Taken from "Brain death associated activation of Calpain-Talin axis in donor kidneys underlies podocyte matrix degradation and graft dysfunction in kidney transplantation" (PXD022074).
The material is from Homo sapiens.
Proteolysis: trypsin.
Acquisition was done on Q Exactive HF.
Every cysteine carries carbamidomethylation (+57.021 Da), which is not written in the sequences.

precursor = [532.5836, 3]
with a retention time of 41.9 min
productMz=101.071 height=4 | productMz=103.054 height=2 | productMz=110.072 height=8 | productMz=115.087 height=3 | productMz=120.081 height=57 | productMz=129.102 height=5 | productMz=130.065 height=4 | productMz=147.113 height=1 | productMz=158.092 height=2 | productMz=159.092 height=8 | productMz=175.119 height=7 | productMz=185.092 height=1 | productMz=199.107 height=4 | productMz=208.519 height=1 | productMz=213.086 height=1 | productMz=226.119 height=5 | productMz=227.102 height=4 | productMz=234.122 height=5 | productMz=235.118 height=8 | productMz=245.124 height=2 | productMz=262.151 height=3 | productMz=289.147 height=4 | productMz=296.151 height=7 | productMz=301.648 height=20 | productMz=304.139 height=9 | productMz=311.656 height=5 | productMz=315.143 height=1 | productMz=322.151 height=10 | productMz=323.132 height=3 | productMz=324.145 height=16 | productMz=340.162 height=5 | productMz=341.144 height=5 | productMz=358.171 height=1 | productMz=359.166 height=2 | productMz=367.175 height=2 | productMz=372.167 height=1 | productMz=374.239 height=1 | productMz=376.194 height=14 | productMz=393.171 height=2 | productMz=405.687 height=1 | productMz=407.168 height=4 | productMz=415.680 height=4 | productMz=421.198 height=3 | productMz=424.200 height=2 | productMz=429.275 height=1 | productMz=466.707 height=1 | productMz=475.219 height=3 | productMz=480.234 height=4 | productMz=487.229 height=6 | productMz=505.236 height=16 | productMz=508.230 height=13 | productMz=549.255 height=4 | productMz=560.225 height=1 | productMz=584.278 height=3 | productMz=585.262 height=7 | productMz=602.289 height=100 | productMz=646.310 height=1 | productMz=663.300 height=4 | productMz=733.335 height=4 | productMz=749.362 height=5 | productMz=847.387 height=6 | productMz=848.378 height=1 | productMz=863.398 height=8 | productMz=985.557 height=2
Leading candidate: SPHWPQNFPENSR
ID confidence: high, 99%
PTMs: none
Elemental formula: C71H98N22O21
Calculated monoisotopic mass: 1594.7277 Da
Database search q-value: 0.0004
Taxon: Homo sapiens
Observed mass: 1594.729 Da
Residues the ladder does not order: S1-P2, P5-Q6
Fragment matches: y1 = 175.119; y2 = 262.151; y3 = 376.194; y4 = 505.236; y5 = 602.289; y5²⁺ = 301.648; y6 = 749.362; y7 = 863.398; b2 = 185.092; b3 = 322.151; b4 = 508.230; b6 = 733.335; b6²⁺ = 367.175; b7 = 847.387; b7²⁺ = 424.200; y1-NH3 = 158.092; y2-NH3 = 245.124; y3-NH3 = 359.166; y4-H2O = 487.229; y5-H2O = 584.278; y5-NH3 = 585.262; b3-H2O = 304.139; b6-H2O²⁺ = 358.171; b7-NH3²⁺ = 415.680; a4 = 480.234; int. PE-CO = 199.107; int. PQ = 226.119; int. PE = 227.102; int. PH = 235.118; int. HW-CO = 296.151; int. PEN-H2O = 323.132; int. HW = 324.145; int. PQN = 340.162; int. PEN = 341.144; int. PHW = 421.198; int. HWPQ = 549.255; int. PHWPQ = 646.310; Imm-Q = 101.071; Imm-H = 110.072; Imm-F = 120.081; Imm-W = 159.092